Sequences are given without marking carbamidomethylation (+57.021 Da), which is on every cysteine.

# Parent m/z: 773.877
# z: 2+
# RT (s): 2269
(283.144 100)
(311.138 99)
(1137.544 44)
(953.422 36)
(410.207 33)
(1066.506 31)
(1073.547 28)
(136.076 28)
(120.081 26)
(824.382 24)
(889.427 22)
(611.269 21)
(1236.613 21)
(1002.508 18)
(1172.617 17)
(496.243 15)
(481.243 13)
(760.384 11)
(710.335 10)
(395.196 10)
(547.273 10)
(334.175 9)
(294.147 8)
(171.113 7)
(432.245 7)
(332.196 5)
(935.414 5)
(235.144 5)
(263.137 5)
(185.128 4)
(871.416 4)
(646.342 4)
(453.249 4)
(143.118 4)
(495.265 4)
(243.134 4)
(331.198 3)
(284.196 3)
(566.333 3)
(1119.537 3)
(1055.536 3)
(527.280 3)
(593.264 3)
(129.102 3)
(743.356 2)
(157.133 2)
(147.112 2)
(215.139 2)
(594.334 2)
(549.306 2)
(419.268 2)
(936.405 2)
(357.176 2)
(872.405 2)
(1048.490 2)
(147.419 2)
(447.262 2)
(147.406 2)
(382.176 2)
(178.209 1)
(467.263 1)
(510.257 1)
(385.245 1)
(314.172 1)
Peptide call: FYVALENVDTTM[+15.9949]K
Reliability: confident
Molecular formula: C69H107N15O23S; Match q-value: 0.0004; Termini: one end was not made by the enzyme; Residues whose order the peaks leave open: F1-Y2
Identified fragments: 120.08 = immonium F | 129.10 = y(1)-H2O | 136.08 = immonium Y | 143.12 = internal-VA-CO | 147.11 = y(1) | 157.13 = internal-AL-CO | 171.11 = internal-VA | 185.13 = internal-AL | 215.14 = internal-LE-CO | 235.14 = internal-YV-CO | 243.13 = internal-LE | 263.14 = internal-YV | 283.14 = a(2) | 284.20 = internal-VAL | 294.15 = y(2) | 311.14 = b(2) | 314.17 = internal-ALE | 331.20 = y(3)-CH4SO | 334.18 = internal-YVA | 357.18 = internal-LEN | 395.20 = y(3) | 410.21 = b(3) | 432.25 = y(4)-CH4SO | 447.26 = internal-YVAL | 453.25 = a(4) | 481.24 = b(4) | 496.24 = y(4) | 547.27 = y(5)-CH4SO | 593.26 = y(5)-H2O | 611.27 = y(5) | 646.34 = y(6)-CH4SO | 710.34 = y(6) | 760.38 = y(7)-CH4SO | 824.38 = y(7) | 889.43 = y(8)-CH4SO | 935.41 = y(8)-H2O | 936.41 = y(8)-NH3 | 953.42 = y(8) | 1002.51 = y(9)-CH4SO | 1048.49 = y(9)-H2O | 1066.51 = y(9) | 1073.55 = y(10)-CH4SO | 1119.54 = y(10)-H2O | 1137.54 = y(10) | 1172.62 = y(11)-CH4SO | 1236.61 = y(11)

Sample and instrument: Conditions of this sample: run type: standard; material: synthetic tryptic peptide pool. Run on Orbitrap Fusion ETD, fragmented with HCD. These are synthetic peptides, not a digest.